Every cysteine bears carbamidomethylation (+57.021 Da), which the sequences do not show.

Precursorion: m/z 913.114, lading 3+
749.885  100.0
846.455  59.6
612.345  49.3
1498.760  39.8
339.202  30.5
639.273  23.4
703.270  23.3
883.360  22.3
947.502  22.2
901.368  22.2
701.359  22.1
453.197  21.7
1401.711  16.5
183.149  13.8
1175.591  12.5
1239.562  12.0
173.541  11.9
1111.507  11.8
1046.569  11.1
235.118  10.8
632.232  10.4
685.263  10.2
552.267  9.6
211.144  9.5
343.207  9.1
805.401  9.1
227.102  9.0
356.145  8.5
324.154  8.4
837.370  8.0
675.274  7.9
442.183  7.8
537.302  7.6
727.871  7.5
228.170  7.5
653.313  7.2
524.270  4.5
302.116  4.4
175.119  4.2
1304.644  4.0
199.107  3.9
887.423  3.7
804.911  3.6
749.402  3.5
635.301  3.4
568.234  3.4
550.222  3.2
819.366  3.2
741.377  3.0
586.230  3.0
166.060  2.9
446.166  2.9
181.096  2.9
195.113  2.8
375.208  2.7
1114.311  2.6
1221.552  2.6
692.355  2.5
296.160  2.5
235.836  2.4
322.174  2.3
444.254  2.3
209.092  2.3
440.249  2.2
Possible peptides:
* PGM(ox)GSGEAPTPLQPPEEVTPHPATPAR	75%
* P(ox)GMGSGEAPTPLQPPEEVTPHPATPAR	25%
Localization is not certain.
Protein's organism: Homo sapiens | Observed mass: 2736.320 Da
Identified fragments for the first candidate: 175.119 y1, 181.096 int. PT-H2O, 183.149 int. PL-CO, 195.113 int. PP, 199.107 int. PT, 209.092 int. PE-H2O, 211.144 int. PL, 227.102 int. PE, 235.118 int. PH, 296.160 int. PTP, 302.116 b3, 324.154 int. PPE, 339.202 int. PLQ, 343.207 y3, 356.145 int. PEE, 375.208 y7^2, 440.249 int. TPLQ, 444.254 y4, 446.166 b5, 453.197 int. PPEE, 537.302 int. PTPLQ, 552.267 int. PPEEV, 568.234 b7-CH4SO, 612.345 y6, 632.232 b7, 639.273 b8-CH4SO, 653.313 int. PPEEVT, 675.274 a8, 685.263 b8-H2O, 692.355 y13-H2O^2, 701.359 y13^2, 703.270 b8, 741.377 y14-NH3^2, 749.402 y7, 749.885 y14^2, 804.911 y15-H2O^2, 805.401 y15-NH3^2, 837.370 b10-CH4SO, 846.455 y8, 883.360 b10-H2O, 901.368 b10, 947.502 y9, 1046.569 y10, 1111.507 b12, 1221.552 b13-H2O, 1239.562 b13, 1304.644 y12, 1401.711 y13, 1498.760 y14

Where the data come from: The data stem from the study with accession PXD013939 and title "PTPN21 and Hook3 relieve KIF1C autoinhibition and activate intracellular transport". This sample is of Homo sapiens origin. Proteins were proteolysed with trypsin. MS/MS acquired on Orbitrap Fusion.